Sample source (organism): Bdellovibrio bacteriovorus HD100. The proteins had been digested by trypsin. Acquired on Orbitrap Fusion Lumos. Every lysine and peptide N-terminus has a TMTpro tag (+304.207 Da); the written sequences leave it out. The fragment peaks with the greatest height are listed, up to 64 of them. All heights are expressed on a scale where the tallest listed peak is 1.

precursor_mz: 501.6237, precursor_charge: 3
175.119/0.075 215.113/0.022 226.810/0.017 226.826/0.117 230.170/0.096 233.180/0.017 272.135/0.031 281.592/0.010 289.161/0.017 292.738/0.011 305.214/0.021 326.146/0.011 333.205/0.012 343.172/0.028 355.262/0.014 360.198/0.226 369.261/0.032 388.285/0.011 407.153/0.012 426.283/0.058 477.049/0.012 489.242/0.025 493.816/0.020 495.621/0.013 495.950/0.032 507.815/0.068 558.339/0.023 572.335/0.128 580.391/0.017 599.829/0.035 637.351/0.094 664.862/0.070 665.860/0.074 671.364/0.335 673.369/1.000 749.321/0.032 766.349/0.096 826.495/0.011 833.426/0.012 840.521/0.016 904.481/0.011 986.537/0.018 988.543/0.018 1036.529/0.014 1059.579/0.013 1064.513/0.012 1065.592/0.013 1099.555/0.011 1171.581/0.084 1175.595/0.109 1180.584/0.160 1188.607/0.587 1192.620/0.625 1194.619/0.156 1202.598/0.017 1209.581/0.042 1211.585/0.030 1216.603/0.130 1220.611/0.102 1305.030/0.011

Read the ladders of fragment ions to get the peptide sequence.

The precursor is at m/z 501.6237, its charge is 3+, and its neutral mass is 1501.849 Da.

y series | from C-terminus | start H2O + H+ (19.018):
y1 175.119: +156.101 = R
y? 289.161: +114.042 = possibly N, or G + G
y? 360.198: +71.037 = A
y? 489.242: +129.044 = E
y? 766.349: +277.107 = a gap that may be N + Y (this step gives no order)
Final y -> MH+: 736.51 = K(+304.21) with the terminal +304.21

Result: K{277.107}EA{114.042}R, incomplete where a mass is shown.

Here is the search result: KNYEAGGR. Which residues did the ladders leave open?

277.107 = NY (calculated 277.106)
114.042 = GG (calculated 114.043)
The peptide's calculated mass is 1501.850 Da.

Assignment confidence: very high
Annotation: 175.119 y1; 215.113 y2-NH3; 272.135 y3-NH3; 289.161 y3; 305.214 tag ion; 343.172 y4-NH3; 360.198 y4; 369.261 b1++; 426.283 b2++; 489.242 y5; 495.621 prec-H2O+++; 495.950 prec-NH3+++; 507.815 b3++; 572.335 b4++; 749.321 y7-NH3; 766.349 y7